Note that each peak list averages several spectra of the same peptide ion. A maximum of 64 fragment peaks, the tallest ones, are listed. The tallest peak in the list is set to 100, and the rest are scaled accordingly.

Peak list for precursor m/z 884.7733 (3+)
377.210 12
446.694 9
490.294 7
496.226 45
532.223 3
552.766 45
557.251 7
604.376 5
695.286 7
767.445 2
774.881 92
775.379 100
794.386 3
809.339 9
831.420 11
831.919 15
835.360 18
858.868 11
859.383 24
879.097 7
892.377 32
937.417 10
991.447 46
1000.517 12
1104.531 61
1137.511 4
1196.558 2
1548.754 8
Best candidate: HAEPSGGGAAGVIPGSGSYFSYLITTR
Chance of being right: 0.90
PTMs: none
Calculated mass: 2651.2980 Da
Explained intensity: 84%
Bond coverage: 6 of 26
Order taken from the database: H1-A10, P14-L23, T25-R27
Peak labels: {"377.210": "y3", "446.694": "b11^2", "490.294": "y4", "496.226": "b12^2", "552.766": "b13^2", "774.881": "y14^2", "775.379": "y14^2 M+1", "831.420": "y15^2", "831.919": "y15^2 M+1", "835.360": "b10", "879.097": "parent-NH3^3", "892.377": "b11", "991.447": "b12", "1104.531": "b13", "1548.754": "y14"}

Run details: In terms of species, the sample is from Zea mays. Fragmentation method: CID.